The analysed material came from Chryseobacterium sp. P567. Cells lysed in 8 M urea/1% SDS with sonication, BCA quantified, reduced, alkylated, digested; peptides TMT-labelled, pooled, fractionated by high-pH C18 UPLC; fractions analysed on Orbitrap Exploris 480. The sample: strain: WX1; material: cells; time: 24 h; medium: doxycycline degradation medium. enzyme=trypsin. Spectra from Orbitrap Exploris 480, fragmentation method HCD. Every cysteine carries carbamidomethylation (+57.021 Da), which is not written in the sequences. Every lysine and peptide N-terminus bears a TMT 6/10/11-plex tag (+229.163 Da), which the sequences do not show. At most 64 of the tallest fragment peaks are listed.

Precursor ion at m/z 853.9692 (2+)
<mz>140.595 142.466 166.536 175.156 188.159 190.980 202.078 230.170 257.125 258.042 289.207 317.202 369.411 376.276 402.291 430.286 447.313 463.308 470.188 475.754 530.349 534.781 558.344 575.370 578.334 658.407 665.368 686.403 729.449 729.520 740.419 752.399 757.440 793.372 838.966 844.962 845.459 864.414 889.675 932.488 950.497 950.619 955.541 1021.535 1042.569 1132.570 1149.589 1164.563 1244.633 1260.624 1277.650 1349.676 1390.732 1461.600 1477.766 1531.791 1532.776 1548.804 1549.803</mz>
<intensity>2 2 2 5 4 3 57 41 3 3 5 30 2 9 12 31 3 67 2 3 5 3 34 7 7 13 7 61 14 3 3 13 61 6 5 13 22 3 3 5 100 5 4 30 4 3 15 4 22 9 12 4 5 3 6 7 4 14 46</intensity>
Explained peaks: [(376.276, "y1+ +K"), (463.308, "y2+ +S"), (578.334, "y3+ +D"), (665.368, "y4+ +S"), (752.399, "y5+ +S"), (950.497, "y7+ +PT"), (475.754, "y7++"), (1021.535, "y8+ +A"), (1149.589, "y9+ +Q"), (1277.650, "y10+ +Q"), (1390.732, "y11+ +I"), (317.202, "b1+ +S"), (430.286, "b2+ +I"), (558.344, "b3+ +Q"), (686.403, "b4+ +Q"), (757.440, "b5+ +A"), (955.541, "b7+ +PT"), (1042.569, "b8+ +S"), (1244.633, "b10+ +SD"), (932.488, "y7-H2O+"), (1132.570, "y9-NH3+"), (1260.624, "y10-NH3+"), (740.419, "b5-NH3+"), (289.207, "a1+"), (402.291, "a2+"), (530.349, "a3+"), (658.407, "a4+"), (729.449, "a5+"), (844.962, "precursor-H2O++"), (845.459, "precursor-NH3++"), (257.125, "internal QQ"), (230.170, "whole tag")]
Interpretation: SIQQAPTSSDSK (prob. 99%)
Monoisotopic mass: 1705.9252 Da
Precursor error: -0.8 ppm
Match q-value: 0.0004
Measured neutral mass: 1705.924 Da